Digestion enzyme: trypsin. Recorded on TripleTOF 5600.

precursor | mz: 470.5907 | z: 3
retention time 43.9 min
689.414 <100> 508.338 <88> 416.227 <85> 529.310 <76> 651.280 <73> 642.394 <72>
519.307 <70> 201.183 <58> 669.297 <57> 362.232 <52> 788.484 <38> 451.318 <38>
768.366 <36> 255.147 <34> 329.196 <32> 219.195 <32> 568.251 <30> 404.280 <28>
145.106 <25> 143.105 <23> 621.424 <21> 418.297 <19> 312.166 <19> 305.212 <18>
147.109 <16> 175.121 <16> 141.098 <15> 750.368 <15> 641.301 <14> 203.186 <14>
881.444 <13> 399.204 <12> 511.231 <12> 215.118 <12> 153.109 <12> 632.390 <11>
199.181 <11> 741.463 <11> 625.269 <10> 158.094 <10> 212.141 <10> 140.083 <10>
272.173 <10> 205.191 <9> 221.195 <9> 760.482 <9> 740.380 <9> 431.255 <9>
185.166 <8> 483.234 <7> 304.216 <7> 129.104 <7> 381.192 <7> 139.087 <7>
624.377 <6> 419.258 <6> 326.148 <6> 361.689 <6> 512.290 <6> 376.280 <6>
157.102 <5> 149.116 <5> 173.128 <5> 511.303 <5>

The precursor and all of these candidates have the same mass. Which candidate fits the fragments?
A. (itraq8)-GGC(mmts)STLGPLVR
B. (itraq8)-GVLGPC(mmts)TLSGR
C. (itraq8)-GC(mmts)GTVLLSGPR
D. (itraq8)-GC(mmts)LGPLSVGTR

C, which is (itraq8)-GC(mmts)GTVLLSGPR. In terms of matched b and y ions, the counts are 4 for A, 2 for B, 13 for C and 3 for D.

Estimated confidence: very high
Peak labels:
416.227  y(4)
529.310  y(5)
651.280  b(4)-H2O
642.394  y(6)
669.297  b(4)
362.232  b(1)
768.366  b(5)
255.147  y(2)-NH3
329.196  y(3)
568.251  b(3)
312.166  y(3)-NH3
305.212  tag ion
175.121  y(1)
750.368  b(5)-H2O
881.444  b(6)
399.204  y(4)-NH3
511.231  b(2)
741.463  y(7)
158.094  y(1)-NH3
272.173  y(2)
740.380  a(5)
483.234  a(2)
624.377  y(6)-H2O
512.290  y(5)-NH3
511.303  y(5)-H2O